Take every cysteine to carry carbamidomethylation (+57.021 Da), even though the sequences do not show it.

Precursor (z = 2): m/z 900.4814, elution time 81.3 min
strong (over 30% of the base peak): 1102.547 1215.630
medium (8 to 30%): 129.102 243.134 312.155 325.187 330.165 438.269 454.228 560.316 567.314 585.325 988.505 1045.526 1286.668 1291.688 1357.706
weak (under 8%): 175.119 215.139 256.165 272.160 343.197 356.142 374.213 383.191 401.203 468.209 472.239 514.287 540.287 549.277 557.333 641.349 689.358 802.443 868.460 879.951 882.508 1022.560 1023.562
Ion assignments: 175.119 [y1 +R] | 374.213 [y3 +QA] | 560.316 [y5 +SV] | 689.358 [y6 +E] | 802.443 [y7 +L] | 988.505 [y9 +GE] | 1045.526 [y10 +G] | 1102.547 [y11 +G] | 1215.630 [y12 +I] | 1286.668 [y13 +A] | 1357.706 [y14 +A] | 243.134 [b2 +LE] | 330.165 [b3 +S] | 514.287 [b5 +LA] | 585.325 [b6 +A] | 312.155 [b3-H2O] | 567.314 [b6-H2O] | 215.139 [a2] | 256.165 [int. LAA] | 272.160 [int. SLA] | 343.197 [int. SLAA] | 401.203 [int. ESLA]
Top hit: LESLAAIGGGELESVQAR
Certainty: 99%
Also possible: none
PTMs: none
Formula: C76H130N22O28
Calculated monoisotopic mass: 1798.9425 Da
Precursor error: +3.2 ppm
Cleavages seen: 13 of 17
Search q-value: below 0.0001
Organism: Mus musculus
Neutral mass: 1798.948 Da
Order taken from the database: L1-E2, G10-E11, S14-V15, Q16-A17

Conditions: In terms of species, the sample is from Mus musculus. For digestion, trypsin was used. Dissociation method: HCD.